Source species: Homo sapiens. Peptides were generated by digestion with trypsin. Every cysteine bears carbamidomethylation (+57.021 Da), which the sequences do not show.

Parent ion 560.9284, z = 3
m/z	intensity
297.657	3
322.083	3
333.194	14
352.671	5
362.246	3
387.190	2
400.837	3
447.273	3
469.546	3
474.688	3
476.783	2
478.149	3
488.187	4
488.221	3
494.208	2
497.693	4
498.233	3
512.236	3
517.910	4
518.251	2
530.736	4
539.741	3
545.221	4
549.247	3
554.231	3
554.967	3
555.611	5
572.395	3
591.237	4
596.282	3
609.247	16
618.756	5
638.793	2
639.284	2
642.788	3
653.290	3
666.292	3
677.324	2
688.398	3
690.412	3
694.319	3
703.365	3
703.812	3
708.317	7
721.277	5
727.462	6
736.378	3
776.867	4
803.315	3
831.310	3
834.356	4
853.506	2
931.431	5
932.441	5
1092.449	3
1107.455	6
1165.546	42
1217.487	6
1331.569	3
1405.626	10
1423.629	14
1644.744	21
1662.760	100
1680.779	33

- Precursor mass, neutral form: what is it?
  M = (m/z − 1.00728) × 3 = 1679.763 Da.

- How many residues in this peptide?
  12 amino acid residues.

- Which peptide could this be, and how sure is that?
  EKEEPHY(ph)IEIWK, 0.99

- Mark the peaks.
  y2 +WK: 333.194
y5 +IEI: 688.398
y6 +Y(ph): 931.431
y8 +PH: 1165.546
y10 +EE: 1423.629
y11^3 +K: 517.910
b3 +EKE: 387.190
y9-H2O^2: 638.793
y9-NH3^2: 639.284
y10-H2O: 1405.626
y10-NH3^2: 703.812
b7-H2O^2: 488.187
b8-NH3^2: 545.221
b9-H2O: 1217.487
b9-H2O^2: 609.247
b10-NH3: 1331.569
b10-NH3^2: 666.292
prec: 1680.779
int PHY(ph): 478.149
int PHY(ph)I: 591.237
y6 iso1: 932.441